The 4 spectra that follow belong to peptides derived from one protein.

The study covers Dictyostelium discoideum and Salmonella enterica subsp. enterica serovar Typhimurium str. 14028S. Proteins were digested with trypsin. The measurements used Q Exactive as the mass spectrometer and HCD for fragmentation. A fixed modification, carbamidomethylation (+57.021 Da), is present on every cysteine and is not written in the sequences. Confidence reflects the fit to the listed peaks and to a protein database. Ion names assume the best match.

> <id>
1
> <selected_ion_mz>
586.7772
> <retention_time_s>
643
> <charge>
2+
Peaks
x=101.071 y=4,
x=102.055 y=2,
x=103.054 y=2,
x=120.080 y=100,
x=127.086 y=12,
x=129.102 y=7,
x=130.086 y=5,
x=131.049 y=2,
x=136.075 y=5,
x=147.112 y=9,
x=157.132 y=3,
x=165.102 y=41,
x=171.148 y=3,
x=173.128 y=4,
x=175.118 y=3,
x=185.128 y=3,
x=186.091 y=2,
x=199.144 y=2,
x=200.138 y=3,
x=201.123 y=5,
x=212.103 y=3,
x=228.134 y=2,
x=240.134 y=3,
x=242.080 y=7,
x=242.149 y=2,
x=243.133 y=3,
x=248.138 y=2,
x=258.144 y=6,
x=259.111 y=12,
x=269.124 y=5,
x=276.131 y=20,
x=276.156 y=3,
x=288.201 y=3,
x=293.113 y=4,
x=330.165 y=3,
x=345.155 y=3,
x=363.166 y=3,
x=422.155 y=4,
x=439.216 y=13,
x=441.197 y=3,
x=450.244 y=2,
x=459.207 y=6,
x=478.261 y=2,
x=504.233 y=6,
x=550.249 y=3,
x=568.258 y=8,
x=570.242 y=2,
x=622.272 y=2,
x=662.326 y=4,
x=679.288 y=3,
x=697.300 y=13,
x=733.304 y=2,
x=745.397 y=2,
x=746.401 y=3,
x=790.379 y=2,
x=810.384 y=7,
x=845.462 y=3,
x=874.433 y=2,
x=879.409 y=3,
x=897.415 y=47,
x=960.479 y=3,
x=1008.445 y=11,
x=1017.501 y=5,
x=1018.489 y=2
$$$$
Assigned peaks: y1 = 147.112, y2 = 276.156, y3 = 439.216, y4 = 568.258, y5 = 697.300, y6 = 810.384, y7 = 897.415, b2 = 276.131, b3 = 363.166, y1-H2O = 129.102, y1-NH3 = 130.086, y2-H2O = 258.144, y4-H2O = 550.249, y5-H2O = 679.288, y7-H2O = 879.409, y8-H2O++ = 504.233, b3-H2O = 345.155, a2 = 248.138, int(SI-CO) = 173.128, int(SI) = 201.123, int(IE) = 243.133, int(EY) = 293.113, int(SIE) = 330.165, int(EEY) = 422.155, int(SIEE) = 459.207, imm(Q) = 101.071, imm(E) = 102.055, imm(F) = 120.080, imm(Y) = 136.075
Top candidate: FQSIEEYEK [0.99]

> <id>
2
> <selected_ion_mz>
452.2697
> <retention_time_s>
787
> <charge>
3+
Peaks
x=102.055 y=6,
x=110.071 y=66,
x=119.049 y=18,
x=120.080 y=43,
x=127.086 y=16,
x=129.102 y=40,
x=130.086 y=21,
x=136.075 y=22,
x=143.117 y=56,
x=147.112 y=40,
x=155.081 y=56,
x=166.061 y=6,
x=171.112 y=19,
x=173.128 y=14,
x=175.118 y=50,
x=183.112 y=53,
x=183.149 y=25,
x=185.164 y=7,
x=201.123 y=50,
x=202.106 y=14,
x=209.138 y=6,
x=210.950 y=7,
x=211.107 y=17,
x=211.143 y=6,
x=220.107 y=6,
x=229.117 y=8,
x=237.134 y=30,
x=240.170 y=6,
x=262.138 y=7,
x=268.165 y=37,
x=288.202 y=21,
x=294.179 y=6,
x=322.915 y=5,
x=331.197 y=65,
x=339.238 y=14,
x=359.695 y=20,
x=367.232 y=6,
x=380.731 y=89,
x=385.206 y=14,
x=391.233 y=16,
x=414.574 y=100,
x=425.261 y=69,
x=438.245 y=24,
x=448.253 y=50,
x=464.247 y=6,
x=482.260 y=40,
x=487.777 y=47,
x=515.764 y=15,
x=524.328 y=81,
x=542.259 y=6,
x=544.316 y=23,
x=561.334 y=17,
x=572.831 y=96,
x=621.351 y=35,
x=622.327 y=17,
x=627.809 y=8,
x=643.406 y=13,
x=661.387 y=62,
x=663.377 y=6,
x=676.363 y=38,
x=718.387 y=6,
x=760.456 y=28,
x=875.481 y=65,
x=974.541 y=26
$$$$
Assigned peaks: y1 = 175.118, y2 = 288.202, y3 = 425.261, y4 = 524.328, y5 = 661.387, y5++ = 331.197, y6 = 760.456, y6++ = 380.731, y7 = 875.481, y7++ = 438.245, y8 = 974.541, y8++ = 487.777, y9++ = 544.316, y10++ = 572.831, y11++ = 621.351, y11+++ = 414.574, b2 = 211.143, b3 = 268.165, a2 = 183.149, a3 = 240.170, int(PG-CO) = 127.086, int(GL-CO) = 143.117, int(PG) = 155.081, int(GL) = 171.112, int(VH-CO) = 209.138, int(VH) = 237.134, int(PGLV) = 367.232, int(GLVD) = 385.206, int(PGLVD) = 482.260, imm(H) = 110.071
Top candidate: LPGLVDVHVHLR [0.99]

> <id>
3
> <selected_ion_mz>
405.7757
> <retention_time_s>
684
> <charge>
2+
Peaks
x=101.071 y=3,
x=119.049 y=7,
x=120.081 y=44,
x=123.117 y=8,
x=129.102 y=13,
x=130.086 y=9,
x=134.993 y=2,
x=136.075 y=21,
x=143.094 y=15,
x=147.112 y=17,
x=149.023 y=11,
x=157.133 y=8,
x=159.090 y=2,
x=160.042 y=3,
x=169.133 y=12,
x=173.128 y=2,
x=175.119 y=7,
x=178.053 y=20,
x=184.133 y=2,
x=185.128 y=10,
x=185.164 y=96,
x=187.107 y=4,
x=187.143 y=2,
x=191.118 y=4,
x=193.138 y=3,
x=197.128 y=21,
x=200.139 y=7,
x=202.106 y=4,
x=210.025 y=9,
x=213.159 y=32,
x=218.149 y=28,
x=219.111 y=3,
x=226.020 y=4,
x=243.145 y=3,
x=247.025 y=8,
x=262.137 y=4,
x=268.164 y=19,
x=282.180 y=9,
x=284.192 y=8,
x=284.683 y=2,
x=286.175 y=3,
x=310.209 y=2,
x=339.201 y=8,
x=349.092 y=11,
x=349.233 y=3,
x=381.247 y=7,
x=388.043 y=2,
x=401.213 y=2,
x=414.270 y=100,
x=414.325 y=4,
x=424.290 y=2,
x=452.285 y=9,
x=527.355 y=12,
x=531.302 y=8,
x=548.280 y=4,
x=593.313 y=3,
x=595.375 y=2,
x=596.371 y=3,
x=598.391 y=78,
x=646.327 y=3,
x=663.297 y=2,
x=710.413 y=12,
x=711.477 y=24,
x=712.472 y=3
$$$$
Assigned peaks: y1 = 147.112, y2 = 218.149, y4 = 414.270, y5 = 527.355, y6 = 598.391, y7 = 711.477, b2 = 213.159, b3 = 284.192, y1-H2O = 129.102, y1-NH3 = 130.086, y2-H2O = 200.139, a2 = 185.164, int(LA-CO) = 157.133, int(PV-CO) = 169.133, int(LA) = 185.128, int(PV) = 197.128, int(PVA) = 268.164, int(ALP) = 282.180, int(LPV) = 310.209, int(ALPV) = 381.247
Top candidate: VLALPVAK [0.99]

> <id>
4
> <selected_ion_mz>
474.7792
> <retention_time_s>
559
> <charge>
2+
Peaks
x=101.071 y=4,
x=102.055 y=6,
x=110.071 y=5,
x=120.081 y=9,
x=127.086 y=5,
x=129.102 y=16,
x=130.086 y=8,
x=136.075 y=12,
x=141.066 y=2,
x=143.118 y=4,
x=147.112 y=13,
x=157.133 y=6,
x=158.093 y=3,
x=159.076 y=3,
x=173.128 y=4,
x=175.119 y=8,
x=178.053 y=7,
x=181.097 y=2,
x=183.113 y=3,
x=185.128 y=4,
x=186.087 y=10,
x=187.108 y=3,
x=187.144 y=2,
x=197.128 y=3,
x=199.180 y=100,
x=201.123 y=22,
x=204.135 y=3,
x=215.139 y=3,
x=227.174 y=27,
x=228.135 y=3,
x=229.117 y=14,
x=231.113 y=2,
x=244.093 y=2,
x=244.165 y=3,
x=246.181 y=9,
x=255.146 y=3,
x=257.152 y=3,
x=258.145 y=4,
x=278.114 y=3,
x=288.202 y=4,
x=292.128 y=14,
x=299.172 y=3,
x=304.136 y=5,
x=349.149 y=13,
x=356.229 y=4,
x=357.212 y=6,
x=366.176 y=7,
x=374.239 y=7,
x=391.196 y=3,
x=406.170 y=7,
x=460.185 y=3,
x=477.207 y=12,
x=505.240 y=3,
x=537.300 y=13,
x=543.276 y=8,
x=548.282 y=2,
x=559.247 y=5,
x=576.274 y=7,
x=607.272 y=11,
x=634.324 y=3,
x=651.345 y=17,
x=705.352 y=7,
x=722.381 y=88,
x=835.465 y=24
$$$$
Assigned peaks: y1 = 147.112, y2 = 246.181, y3 = 374.239, y4 = 537.300, y5 = 651.345, y6 = 722.381, y7 = 835.465, b2 = 227.174, y1-H2O = 129.102, y1-NH3 = 130.086, y3-H2O = 356.229, y3-NH3 = 357.212, y6-NH3 = 705.352, a2 = 199.180, int(LA-CO) = 157.133, int(AN-CO) = 158.093, int(LA) = 185.128, int(AN) = 186.087, int(QV) = 228.135, int(NY) = 278.114, int(YQ) = 292.128, int(LAN) = 299.172, int(ANY) = 349.149, int(YQV) = 391.196, int(NYQ) = 406.170, int(ANYQ) = 477.207, int(NYQV) = 505.240, imm(Q) = 101.071, imm(Y) = 136.075
Top candidate: LLANYQVK [0.99]

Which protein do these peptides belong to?
Multifunctional protein pyr1-3 (pyr1-3, P20054, Dictyostelium discoideum).